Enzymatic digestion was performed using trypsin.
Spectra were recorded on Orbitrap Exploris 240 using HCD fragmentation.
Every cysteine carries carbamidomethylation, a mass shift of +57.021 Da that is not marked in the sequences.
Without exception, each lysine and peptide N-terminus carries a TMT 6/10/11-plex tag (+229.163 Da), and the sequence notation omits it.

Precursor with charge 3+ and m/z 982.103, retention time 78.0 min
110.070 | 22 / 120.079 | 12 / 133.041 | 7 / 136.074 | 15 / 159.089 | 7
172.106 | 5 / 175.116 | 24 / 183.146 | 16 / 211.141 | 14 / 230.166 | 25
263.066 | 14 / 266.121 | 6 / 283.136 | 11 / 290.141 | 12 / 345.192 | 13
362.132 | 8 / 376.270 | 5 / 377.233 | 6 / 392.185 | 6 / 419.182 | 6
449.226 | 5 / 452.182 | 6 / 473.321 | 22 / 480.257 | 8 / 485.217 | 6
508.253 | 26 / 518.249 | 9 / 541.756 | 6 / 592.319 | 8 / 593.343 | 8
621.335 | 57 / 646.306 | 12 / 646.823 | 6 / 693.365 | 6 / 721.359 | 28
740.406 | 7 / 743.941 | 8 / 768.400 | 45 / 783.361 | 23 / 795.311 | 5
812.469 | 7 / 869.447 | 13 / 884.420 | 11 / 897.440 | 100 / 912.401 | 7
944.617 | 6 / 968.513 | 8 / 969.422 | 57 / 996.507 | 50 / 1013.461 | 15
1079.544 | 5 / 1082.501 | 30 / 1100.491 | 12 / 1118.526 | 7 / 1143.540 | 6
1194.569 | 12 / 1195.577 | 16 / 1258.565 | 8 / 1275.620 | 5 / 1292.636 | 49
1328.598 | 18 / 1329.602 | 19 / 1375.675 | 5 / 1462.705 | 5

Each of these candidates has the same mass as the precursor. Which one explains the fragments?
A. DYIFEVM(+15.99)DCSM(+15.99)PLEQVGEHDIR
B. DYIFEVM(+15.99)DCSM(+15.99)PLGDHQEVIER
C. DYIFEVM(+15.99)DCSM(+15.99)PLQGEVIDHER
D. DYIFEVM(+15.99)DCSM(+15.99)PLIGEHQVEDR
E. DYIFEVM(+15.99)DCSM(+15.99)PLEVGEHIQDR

DYIFEVM(+15.99)DCSM(+15.99)PLIGEHQVEDR, candidate D.

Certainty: confident
Peak identities:
  175.116 y1+
  290.141 y2+
  419.182 y3+
  518.249 y4+
  646.306 y5+
  783.361 y6+
  392.185 y6++
  912.401 y7+
  969.422 y8+
  485.217 y8++
  1082.501 y9+
  541.756 y9++
  1195.577 y10+
  1292.636 y11+
  646.823 y11++
  345.192 b1+
  508.253 b2+
  621.335 b3+
  768.400 b4+
  897.440 b5+
  996.507 b6+
  1143.540 b7+
  1258.565 b8+
  1275.620 y11-NH3+
  1375.675 y12-CH4SO+
  1462.705 y13-CH4SO+
  1079.544 b7-CH4SO+
  1194.569 b8-CH4SO+
  480.257 a2+
  593.343 a3+
  740.406 a4+
  869.447 a5+
  968.513 a6+
  183.146 int(PL-CO)
  211.141 int(PL)
  263.066 int(M(+15.99)D)
  266.121 int(HQ)
  362.132 int(VM(+15.99)D)
  452.182 int(GEHQ)
  110.070 imm(H)
  120.079 imm(F)
  133.041 imm(C(cam))
  136.074 imm(Y)
  230.166 intact tag